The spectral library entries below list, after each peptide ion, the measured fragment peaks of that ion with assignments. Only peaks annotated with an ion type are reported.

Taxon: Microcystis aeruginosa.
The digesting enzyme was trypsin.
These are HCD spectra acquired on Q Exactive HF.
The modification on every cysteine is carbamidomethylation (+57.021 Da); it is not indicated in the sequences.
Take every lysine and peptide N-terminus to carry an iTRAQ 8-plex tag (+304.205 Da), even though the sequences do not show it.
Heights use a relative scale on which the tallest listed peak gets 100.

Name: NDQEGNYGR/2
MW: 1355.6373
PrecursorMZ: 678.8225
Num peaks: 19
112.087 24 R-NH3 immonium
136.076 48 Y immonium
158.092 40 y_1-NH3
175.119 65 y_1
232.140 22 y_2
305.209 18 cleaved tag
378.177 15 y_3-NH3
395.204 16 y_3
419.252 59 b_1
534.279 83 b_2
566.268 70 y_5
662.336 22 b_3
670.314 33 parent-NH3^2+
695.307 18 y_6
791.378 15 b_4
806.343 33 y_7-NH3
823.368 100 y_7
938.395 27 y_8
962.443 29 b_6
ID confidence: 0.99

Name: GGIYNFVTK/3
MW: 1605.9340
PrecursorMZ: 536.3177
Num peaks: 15
136.076 100 Y immonium
278.113 17 int(YN)
305.210 12 cleaved tag
362.232 15 b_1
419.253 54 b_2
451.315 44 y_1
504.342 36 a_3
532.337 78 b_3
552.363 66 y_2
651.431 14 y_3
667.408 6 a_4
695.401 30 b_4
809.443 69 b_5
928.515 8 a_6
956.507 9 b_6
ID confidence: 0.99

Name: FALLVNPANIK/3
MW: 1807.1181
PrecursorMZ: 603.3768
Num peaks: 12
283.140 21 int(NPA)
305.209 30 cleaved tag
451.315 100 y_1
523.314 51 b_2
564.399 24 y_2
608.405 10 a_3
636.399 70 b_3
678.439 18 y_3
749.481 47 b_4
846.534 10 y_5
848.551 10 b_5
962.592 15 b_6
ID confidence: 0.99